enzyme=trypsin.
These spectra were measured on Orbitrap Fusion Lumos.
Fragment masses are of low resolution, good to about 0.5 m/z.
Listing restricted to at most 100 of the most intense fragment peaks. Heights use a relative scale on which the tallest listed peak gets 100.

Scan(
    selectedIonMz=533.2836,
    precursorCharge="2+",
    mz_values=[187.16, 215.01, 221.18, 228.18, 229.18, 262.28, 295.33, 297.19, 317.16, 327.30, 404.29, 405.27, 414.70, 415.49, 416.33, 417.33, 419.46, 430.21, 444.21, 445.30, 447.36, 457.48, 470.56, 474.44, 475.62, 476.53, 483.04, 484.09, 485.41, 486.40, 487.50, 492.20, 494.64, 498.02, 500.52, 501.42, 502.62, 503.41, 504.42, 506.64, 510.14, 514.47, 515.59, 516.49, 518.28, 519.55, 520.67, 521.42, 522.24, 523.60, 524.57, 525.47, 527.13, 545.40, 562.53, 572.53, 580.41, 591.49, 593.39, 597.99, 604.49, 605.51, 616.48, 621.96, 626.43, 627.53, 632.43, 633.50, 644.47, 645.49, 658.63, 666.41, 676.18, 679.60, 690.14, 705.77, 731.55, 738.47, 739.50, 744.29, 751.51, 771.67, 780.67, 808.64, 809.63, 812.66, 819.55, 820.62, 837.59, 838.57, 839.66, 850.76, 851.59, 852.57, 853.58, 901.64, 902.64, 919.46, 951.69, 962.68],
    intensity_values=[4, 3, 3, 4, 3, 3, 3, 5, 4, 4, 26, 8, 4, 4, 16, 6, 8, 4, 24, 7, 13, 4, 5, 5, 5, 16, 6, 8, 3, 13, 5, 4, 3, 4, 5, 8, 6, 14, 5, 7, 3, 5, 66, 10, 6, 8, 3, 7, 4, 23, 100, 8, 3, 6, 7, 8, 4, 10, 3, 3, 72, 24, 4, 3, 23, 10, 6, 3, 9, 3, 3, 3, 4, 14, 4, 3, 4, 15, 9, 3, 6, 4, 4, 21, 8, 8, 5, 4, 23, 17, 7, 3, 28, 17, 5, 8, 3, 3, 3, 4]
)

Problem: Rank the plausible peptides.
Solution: EQGFTVSVAK
Assignment confidence: 99%

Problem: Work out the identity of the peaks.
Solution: 524.57 precursor-H2O^2+, 604.49 y6, 404.29 y4, 444.21 b4-H2O, 605.51 y6 M+1, 808.64 y8, 503.41 y5, 486.40 y5-NH3, 644.47 b6-H2O, 901.64 b9-H2O, 405.27 y4 M+1, 809.63 y8 M+1, 545.40 b5-H2O, 751.51 y7, 487.50 y5-NH3 M+1, 297.19 b3-H2O, 504.42 y5 M+1, 317.16 y3, 485.41 y5-H2O

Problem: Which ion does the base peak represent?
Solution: m/z 524.57 is due to precursor-H2O^2+, that is, the whole peptide after loss of water.

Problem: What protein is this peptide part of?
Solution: Dihydrolipoyl dehydrogenase (SELMODRAFT_134914, D8T9F7), residues 397 to 406 (not unique: other genes encoding it, 1).